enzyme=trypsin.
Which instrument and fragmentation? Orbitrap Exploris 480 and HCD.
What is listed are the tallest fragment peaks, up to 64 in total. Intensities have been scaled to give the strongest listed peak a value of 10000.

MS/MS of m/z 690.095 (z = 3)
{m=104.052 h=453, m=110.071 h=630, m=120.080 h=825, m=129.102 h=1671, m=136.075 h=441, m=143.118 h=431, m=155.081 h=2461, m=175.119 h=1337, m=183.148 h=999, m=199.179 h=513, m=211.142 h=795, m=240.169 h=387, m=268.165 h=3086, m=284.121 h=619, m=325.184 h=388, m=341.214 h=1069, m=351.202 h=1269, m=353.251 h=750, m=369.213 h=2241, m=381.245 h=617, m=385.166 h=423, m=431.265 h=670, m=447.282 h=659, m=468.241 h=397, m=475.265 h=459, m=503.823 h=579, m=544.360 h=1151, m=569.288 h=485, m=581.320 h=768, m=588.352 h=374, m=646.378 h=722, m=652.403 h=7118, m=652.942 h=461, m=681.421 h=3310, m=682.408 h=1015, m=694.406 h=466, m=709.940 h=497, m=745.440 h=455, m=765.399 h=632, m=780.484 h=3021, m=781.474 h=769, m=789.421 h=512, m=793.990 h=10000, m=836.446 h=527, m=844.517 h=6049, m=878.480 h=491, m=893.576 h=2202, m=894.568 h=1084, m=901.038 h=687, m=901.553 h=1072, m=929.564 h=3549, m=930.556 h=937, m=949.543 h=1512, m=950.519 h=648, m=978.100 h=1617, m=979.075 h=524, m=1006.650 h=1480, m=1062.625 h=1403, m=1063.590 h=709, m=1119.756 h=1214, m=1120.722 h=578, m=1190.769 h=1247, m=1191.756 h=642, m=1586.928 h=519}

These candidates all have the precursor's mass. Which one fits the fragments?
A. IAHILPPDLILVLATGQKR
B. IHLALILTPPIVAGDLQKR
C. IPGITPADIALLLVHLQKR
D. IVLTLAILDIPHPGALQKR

Answer: C
Matched b and y ions: 3 for A, 4 for B, 23 for C and 4 for D.

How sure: confident, 99%
What each peak is:
y14++: 793.990
y15++: 844.517
y17++: 929.564
y5: 681.421
b3: 268.165
y6: 780.484
internal PG: 155.081
internal PGIT: 369.213
y7: 893.576
y18++: 978.100
b10: 949.543
y8: 1006.650
b11: 1062.625
y1: 175.119
y10: 1190.769
y9: 1119.756
y4: 544.360
y5++: 341.214
a2: 183.148
b2: 211.142
y3: 431.265
y7++: 447.282
b8: 765.399
imm. H: 110.071
b4: 381.245
y8++: 503.823
y12++: 709.940
a3: 240.169